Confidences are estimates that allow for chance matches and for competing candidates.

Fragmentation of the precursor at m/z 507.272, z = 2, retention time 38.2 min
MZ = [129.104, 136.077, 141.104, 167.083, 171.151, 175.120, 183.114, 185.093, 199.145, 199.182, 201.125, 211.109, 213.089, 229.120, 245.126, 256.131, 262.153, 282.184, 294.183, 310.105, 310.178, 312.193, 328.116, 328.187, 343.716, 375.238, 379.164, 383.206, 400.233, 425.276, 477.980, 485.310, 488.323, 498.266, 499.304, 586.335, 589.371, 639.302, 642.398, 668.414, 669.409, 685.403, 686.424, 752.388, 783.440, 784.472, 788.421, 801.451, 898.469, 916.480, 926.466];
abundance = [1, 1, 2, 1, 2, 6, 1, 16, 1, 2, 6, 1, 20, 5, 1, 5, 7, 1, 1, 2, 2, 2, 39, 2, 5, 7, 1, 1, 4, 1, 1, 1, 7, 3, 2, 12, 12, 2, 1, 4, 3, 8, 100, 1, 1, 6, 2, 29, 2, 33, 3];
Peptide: PDDPTLISR, high
PTMs: none; Molecular formula: C43H72N12O16; Calculated monoisotopic mass: 1012.5189 Da; Explained intensity: 81%; Bond coverage: 8 of 8; Protein's organism: Homo sapiens; Observed mass: 1012.529 Da
Ion assignments:
* 175.120 = y1
* 183.114 = IS-H2O internal
* 185.093 = a2
* 201.125 = IS internal
* 213.089 = b2
* 245.126 = y2-NH3
* 262.153 = y2
* 294.183 = PTL-H2O internal
* 310.105 = b3-H2O
* 312.193 = PTL internal
* 328.116 = b3
* 343.716 = y6++
* 375.238 = y3
* 425.276 = PTLI internal
* 488.323 = y4
* 498.266 = p-H2O++
* 589.371 = y5
* 639.302 = b6
* 668.414 = y6-H2O
* 686.424 = y6
* 752.388 = b7
* 783.440 = y7-H2O
* 801.451 = y7
* 898.469 = y8-H2O
* 916.480 = y8

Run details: The sample was taken from Homo sapiens. Digest: trypsin. MS/MS fragmentation: HCD.